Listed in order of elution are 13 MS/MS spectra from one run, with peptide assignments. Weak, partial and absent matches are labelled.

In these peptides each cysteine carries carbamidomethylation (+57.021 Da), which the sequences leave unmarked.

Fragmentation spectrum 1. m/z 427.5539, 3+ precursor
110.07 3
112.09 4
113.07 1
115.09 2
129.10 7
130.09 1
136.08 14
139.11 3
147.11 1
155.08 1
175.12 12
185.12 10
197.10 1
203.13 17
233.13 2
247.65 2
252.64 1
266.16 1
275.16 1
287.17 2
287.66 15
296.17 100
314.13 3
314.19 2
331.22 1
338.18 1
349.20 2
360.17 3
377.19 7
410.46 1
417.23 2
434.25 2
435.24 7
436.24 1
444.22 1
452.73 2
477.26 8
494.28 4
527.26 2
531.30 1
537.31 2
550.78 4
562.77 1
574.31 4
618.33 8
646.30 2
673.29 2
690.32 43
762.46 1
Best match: YGRPTDPYRR [fairly confident, 90%]
Formula: C56H85N19O16
Ions assigned: 112.09 is imm R-NH3 | 136.08 is imm Y | 175.12 is y1 | 247.65 is y3^2 | 287.66 is y4-NH3^2 | 296.17 is y4^2 | 314.13 is internal PTD | 314.19 is y2-NH3 | 331.22 is y2 | 349.20 is a3 | 360.17 is b3-NH3 | 377.19 is b3 | 417.23 is internal PYR | 444.22 is y7-NH3^2 | 452.73 is y7^2 | 477.26 is y3-NH3 | 494.28 is y3 | 550.78 is y9-NH3^2 | 574.31 is y4-NH3 | 673.29 is b6-NH3 | 690.32 is b6

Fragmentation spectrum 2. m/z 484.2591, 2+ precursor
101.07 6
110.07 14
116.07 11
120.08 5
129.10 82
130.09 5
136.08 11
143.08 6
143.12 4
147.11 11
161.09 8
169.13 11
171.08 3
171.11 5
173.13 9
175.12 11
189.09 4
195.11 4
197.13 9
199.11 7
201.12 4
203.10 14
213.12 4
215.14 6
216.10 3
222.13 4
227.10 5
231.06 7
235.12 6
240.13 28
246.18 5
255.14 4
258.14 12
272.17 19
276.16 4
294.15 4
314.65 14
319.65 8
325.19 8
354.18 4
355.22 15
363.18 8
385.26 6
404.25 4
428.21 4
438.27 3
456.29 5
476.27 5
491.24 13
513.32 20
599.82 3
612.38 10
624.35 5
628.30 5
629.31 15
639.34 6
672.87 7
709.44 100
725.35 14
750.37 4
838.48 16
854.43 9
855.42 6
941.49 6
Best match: LSQYLESK [leaning, 80%]; LSQYLSEK [doubtful, 5%]
The order of two neighbouring residues is in doubt.
Ions assigned, assuming the first: 101.07 is imm Q | 129.10 is y1-H2O | 130.09 is y1-NH3 | 136.08 is imm Y | 147.11 is y1 | 173.13 is a2 | 201.12 is b2 | 363.18 is y3 | 476.27 is y4 | 639.34 is y5 | 750.37 is y6-NH3 | 854.43 is y7
Apparently also in the isolation window: KEPVQLPR, 2+, precursor 483.79. Ions: 175.12 is y1 | 258.14 is b2 | 272.17 is y2 | 513.32 is y4 | 612.38 is y5 | 709.44 is y6 | 838.48 is y7

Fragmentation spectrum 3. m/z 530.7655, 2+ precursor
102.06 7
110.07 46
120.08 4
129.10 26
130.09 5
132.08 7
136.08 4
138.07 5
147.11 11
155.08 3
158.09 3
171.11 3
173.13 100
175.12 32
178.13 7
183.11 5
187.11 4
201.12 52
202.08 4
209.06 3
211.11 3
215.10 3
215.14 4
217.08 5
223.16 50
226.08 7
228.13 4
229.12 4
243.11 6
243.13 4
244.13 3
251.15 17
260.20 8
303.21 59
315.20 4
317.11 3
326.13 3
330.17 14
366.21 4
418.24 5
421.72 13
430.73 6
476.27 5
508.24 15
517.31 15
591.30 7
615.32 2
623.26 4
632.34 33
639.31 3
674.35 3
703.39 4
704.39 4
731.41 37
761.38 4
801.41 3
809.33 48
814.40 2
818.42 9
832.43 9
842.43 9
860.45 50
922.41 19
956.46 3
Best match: NQNLDSEIK [fairly confident, 90%]
Formula: C43H73N13O18
Ions assigned: 102.06 is imm E | 129.10 is y1-H2O | 130.09 is y1-NH3 | 147.11 is y1 | 226.08 is b2-NH3 | 243.11 is b2 | 260.20 is y2 | 476.27 is y4 | 591.30 is y5 | 704.39 is y6 | 801.41 is y7-NH3 | 818.42 is y7
Apparently also in the isolation window: SLEVDVDKR, 2+, precursor 530.79. Ions: 175.12 is y1 | 201.12 is b2 | 303.21 is y2 | 330.17 is b3 | 418.24 is y3 | 517.31 is y4 | 632.34 is y5 | 731.41 is y6 | 860.45 is y7

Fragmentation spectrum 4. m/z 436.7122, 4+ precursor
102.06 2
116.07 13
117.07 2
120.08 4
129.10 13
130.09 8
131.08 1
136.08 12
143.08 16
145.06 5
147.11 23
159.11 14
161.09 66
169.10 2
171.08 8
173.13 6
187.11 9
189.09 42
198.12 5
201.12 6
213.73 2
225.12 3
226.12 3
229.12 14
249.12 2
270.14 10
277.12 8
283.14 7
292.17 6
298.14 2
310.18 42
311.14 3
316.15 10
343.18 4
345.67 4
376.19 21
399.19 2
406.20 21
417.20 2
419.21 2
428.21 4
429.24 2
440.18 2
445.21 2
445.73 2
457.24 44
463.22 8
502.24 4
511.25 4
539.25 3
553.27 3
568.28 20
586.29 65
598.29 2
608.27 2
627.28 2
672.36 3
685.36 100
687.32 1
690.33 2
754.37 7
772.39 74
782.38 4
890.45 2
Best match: no peptide assigned

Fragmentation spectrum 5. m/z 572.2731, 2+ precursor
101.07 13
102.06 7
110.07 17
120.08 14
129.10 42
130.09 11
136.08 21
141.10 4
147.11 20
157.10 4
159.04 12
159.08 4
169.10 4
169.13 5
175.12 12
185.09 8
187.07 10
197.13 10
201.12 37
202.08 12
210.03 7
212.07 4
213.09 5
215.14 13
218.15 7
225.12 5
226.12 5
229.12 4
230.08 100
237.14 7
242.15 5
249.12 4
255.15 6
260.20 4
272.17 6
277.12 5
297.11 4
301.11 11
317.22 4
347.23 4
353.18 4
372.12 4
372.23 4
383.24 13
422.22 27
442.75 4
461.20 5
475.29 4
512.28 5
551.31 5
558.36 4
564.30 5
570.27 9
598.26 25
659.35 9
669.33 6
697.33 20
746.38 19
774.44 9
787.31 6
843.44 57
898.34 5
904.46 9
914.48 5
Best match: unidentified

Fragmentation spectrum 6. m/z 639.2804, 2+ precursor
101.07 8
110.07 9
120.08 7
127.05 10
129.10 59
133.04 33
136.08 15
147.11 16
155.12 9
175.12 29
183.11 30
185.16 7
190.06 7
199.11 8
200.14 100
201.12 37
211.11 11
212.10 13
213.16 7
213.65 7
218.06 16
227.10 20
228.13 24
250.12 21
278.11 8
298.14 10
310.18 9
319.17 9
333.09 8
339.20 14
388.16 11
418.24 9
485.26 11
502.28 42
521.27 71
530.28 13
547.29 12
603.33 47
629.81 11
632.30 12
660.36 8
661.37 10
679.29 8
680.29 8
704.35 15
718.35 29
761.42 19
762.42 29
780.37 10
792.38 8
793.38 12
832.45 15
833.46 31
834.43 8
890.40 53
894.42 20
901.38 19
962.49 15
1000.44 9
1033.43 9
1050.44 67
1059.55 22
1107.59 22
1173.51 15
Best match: NLCGDDTPMVR [fairly confident, 85%]
Formula: C50H84N16O19S2
Ions assigned: 133.04 is imm C(cam) | 175.12 is y1 | 200.14 is a2 | 211.11 is b2-NH3 | 228.13 is b2 | 333.09 is internal CGD | 388.16 is b3 | 485.26 is y4-NH3 | 502.28 is y4 | 603.33 is y5 | 718.35 is y6 | 890.40 is y8 | 1050.44 is y9

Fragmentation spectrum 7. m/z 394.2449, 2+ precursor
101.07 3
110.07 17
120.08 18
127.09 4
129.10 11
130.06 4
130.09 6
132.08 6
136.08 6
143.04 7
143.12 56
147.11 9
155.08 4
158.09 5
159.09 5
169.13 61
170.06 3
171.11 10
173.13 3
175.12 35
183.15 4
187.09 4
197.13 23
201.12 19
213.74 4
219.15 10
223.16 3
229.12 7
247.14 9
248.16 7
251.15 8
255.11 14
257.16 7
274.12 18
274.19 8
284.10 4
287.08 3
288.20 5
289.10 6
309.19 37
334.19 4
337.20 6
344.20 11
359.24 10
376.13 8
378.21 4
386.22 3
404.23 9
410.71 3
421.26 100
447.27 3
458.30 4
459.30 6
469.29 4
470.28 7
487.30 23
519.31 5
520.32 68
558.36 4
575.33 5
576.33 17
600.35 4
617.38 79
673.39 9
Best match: AVPVFVR [fairly confident, 85%]
Formula: C38H62N10O8
Ions assigned: 120.08 is imm F | 143.12 is a2 | 158.09 is y1-NH3 | 169.13 is internal VP-CO | 171.11 is b2 | 175.12 is y1 | 197.13 is internal VP | 219.15 is internal VF-CO | 247.14 is internal VF | 257.16 is y2-NH3 | 274.19 is y2 | 309.19 is y5^2 | 344.20 is internal PVF | 404.23 is y3-NH3 | 421.26 is y3 | 520.32 is y4 | 600.35 is y5-NH3 | 617.38 is y5

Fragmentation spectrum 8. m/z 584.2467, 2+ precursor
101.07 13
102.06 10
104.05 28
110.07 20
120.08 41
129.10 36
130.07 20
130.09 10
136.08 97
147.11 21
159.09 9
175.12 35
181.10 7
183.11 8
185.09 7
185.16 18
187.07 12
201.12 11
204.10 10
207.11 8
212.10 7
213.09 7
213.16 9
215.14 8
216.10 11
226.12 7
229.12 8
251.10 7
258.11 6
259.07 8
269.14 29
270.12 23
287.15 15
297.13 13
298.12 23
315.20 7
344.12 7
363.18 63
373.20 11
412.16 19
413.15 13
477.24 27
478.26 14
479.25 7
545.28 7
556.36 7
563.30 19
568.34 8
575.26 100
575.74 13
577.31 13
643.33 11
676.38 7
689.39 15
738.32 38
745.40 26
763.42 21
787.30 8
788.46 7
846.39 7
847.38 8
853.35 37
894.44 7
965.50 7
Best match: QWDYPDMGR [fairly confident, 90%]
Formula: C51H70N14O16S
Ions assigned: 101.07 is a1 | 104.05 is imm M | 136.08 is imm Y | 159.09 is imm W | 175.12 is y1 | 185.09 is internal PD-CO | 213.09 is internal PD | 287.15 is a2 | 297.13 is b2-H2O | 298.12 is b2-NH3 | 344.12 is internal PDM | 363.18 is y3 | 412.16 is b3-H2O | 413.15 is b3-NH3 | 575.26 is y5 | 575.74 is prec-NH3^2 | 738.32 is y6 | 787.30 is b6-H2O | 853.35 is y7

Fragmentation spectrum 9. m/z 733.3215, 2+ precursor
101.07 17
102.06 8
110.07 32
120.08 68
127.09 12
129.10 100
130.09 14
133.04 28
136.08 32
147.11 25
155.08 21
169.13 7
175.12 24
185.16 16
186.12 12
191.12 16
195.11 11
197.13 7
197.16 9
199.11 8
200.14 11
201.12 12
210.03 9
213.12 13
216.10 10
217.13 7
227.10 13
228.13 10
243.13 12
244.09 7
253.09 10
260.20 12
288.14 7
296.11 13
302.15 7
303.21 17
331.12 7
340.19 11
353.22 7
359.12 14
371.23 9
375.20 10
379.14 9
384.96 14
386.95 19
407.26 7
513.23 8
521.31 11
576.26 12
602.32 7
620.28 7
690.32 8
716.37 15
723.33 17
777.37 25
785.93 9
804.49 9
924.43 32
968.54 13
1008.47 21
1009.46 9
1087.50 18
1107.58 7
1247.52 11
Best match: AFCYFCNSLQR [fairly confident, 90%]
Formula: C64H92N18O18S2
Ions assigned: 101.07 is imm Q | 120.08 is imm F | 133.04 is imm C(cam) | 136.08 is imm Y | 175.12 is y1 | 191.12 is a2 | 379.14 is b3 | 777.37 is y6 | 924.43 is y7 | 1087.50 is y8 | 1247.52 is y9

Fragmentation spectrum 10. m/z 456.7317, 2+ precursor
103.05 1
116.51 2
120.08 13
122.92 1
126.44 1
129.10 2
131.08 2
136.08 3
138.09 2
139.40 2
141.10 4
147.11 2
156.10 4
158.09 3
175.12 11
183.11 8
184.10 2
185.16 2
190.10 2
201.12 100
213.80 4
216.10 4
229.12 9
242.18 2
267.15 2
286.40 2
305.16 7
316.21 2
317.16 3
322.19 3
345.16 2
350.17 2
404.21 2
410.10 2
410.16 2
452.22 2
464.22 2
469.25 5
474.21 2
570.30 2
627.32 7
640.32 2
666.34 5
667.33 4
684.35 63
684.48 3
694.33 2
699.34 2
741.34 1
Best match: DLGGTFFR [fairly confident, 95%]
Formula: C42H61N11O12
Ions assigned: 120.08 is imm F | 158.09 is y1-NH3 | 175.12 is y1 | 201.12 is a2 | 216.10 is internal GGT | 229.12 is b2 | 305.16 is y2-NH3 | 322.19 is y2 | 452.22 is y3-NH3 | 469.25 is y3 | 570.30 is y4 | 627.32 is y5 | 666.34 is y6-H2O | 684.35 is y6

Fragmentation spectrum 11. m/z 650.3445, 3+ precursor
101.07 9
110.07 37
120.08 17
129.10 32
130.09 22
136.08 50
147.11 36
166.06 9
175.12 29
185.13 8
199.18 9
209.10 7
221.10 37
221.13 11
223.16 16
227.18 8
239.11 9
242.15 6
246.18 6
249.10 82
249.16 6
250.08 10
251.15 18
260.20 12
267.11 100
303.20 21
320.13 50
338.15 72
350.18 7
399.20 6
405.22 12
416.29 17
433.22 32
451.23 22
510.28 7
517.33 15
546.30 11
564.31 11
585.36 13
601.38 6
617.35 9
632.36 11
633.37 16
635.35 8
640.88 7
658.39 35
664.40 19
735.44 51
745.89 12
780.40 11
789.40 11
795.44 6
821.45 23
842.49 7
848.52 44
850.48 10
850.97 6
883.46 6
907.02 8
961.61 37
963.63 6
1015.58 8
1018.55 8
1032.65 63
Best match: LLSVCAQEGGLYGGANVIK [fairly confident, 90%]
Formula: C85H141N23O27S
Ions assigned: 101.07 is imm Q | 129.10 is y1-H2O | 130.09 is y1-NH3 | 136.08 is imm Y | 147.11 is y1 | 199.18 is a2 | 227.18 is b2 | 260.20 is y2 | 658.39 is y7 | 821.45 is y8
Apparently also in the isolation window: EHALLAFTLGVK, 2+, precursor 649.88. Ions: 246.18 is y2 | 267.11 is b2 | 303.20 is y3 | 338.15 is b3 | 416.29 is y4 | 451.23 is b4 | 517.33 is y5 | 564.31 is b5 | 635.35 is b6 | 664.40 is y6 | 735.44 is y7 | 848.52 is y8 | 883.46 is b8 | 961.61 is y9 | 1032.65 is y10

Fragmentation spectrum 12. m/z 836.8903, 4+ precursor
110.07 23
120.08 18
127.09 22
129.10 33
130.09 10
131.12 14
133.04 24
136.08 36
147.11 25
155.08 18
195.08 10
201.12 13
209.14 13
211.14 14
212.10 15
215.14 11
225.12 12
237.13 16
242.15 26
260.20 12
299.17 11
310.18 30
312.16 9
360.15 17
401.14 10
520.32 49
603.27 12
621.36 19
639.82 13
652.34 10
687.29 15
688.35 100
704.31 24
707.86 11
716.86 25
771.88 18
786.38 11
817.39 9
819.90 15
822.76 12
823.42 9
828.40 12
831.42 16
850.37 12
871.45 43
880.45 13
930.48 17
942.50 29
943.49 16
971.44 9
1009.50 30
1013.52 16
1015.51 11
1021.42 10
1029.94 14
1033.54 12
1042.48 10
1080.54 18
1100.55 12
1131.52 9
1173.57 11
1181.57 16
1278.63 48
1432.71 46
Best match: NPTDEQDLKYDEHNPFDICAASYTPIYK [fairly confident, 90%]
Formula: C148H214N36O51S
Ions assigned: 110.07 is imm H | 120.08 is imm F | 129.10 is y1-H2O | 130.09 is y1-NH3 | 133.04 is imm C(cam) | 136.08 is imm Y | 147.11 is y1 | 195.08 is b2-NH3 | 212.10 is b2 | 310.18 is y2 | 360.15 is internal PFD | 520.32 is y4 | 621.36 is y5 | 704.31 is internal PFDICA | 823.42 is y14^2 | 850.37 is b14^2 | 871.45 is y7 | 942.50 is y8 | 1013.52 is y9 | 1021.42 is b17-NH3^2 | 1029.94 is b17^2 | 1173.57 is y10
Apparently also in the isolation window: LQGPPTAEEVNFMLK, 2+, precursor 837.43. Ions: 242.15 is b2 | 260.20 is y2 | 299.17 is b3 | 652.34 is y5 | 880.45 is y7 | 1009.50 is y8 | 1080.54 is y9 | 1278.63 is y11 | 1432.71 is y13

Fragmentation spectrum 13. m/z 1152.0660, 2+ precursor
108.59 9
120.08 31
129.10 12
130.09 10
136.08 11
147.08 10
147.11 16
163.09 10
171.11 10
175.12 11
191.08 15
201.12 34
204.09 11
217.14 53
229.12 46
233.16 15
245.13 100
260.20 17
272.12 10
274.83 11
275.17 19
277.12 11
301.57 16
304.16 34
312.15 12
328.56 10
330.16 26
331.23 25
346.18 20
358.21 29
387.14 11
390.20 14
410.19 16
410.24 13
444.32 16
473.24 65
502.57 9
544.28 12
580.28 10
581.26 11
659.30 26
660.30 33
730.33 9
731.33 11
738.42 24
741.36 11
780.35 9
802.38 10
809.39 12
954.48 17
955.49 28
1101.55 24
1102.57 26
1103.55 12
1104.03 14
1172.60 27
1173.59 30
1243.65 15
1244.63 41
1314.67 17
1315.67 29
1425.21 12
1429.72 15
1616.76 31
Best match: no confident match
Several fragments fit a peptide of similar m/z: DLTPFIDADAAAFSEYMLALK, 2+, precursor 1151.57. Ions: 147.11 is y1 | 229.12 is b2 | 260.20 is y2 | 330.16 is b3 | 331.23 is y3 | 444.32 is y4 | 1172.60 is y10 | 1314.67 is y12

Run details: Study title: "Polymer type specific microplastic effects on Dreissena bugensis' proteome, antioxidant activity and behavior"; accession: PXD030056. The sample was prepared from Dreissena rostriformis bugensis. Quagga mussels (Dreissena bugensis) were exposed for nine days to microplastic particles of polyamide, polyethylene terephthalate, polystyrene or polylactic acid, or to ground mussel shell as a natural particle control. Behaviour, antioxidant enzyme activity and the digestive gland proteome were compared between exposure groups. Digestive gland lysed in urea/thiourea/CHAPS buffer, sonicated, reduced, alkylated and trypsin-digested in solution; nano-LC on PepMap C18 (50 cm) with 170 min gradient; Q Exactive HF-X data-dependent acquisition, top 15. Sample conditions: material: digestive gland. Digestion protease: trypsin. The experiment used Q Exactive HF-X as its mass spectrometer.